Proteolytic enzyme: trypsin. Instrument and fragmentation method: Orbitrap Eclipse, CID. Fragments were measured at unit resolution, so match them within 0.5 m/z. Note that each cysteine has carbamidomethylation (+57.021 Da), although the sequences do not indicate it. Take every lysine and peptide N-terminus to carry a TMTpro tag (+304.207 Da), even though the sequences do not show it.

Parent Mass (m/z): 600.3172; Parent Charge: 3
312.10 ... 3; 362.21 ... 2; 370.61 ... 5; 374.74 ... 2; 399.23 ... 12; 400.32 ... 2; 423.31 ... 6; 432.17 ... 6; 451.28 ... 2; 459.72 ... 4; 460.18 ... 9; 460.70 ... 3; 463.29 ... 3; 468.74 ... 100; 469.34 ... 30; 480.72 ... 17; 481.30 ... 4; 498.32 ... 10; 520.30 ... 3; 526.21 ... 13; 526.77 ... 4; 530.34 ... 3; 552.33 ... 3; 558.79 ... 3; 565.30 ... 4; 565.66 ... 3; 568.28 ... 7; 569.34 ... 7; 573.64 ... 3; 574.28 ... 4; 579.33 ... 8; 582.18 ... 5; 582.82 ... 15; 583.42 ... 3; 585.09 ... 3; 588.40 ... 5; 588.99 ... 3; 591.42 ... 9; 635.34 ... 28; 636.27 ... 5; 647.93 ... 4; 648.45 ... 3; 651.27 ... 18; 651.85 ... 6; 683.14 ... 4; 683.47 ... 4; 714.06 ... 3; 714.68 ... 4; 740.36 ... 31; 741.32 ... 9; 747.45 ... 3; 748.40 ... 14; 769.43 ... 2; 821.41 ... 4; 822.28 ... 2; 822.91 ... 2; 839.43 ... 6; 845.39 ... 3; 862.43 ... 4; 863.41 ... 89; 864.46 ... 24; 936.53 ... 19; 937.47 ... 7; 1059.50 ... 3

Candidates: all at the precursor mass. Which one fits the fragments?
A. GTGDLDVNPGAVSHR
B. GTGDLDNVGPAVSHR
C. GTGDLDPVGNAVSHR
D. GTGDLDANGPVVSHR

Chosen: C (GTGDLDPVGNAVSHR). b and y ions matched in the spectrum: 14 for A, 15 for B, 19 for C and 13 for D.

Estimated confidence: secure
Peak identities: 312.10 -> y2, 362.21 -> b1, 399.23 -> y3, 400.32 -> y3+i, 463.29 -> b2, 468.74 -> y9^2, 480.72 -> b7^2, 498.32 -> y4, 520.30 -> b3, 526.21 -> y10^2, 530.34 -> b8^2, 552.33 -> y5-NH3, 558.79 -> b9^2, 569.34 -> y5, 582.82 -> y11^2, 635.34 -> b4, 636.27 -> b4+i, 651.27 -> b11^2, 683.47 -> y6, 740.36 -> y7, 741.32 -> y7+i, 748.40 -> b5, 839.43 -> y8, 863.41 -> b6, 864.46 -> b6+i, 936.53 -> y9, 937.47 -> y9+i, 1059.50 -> b8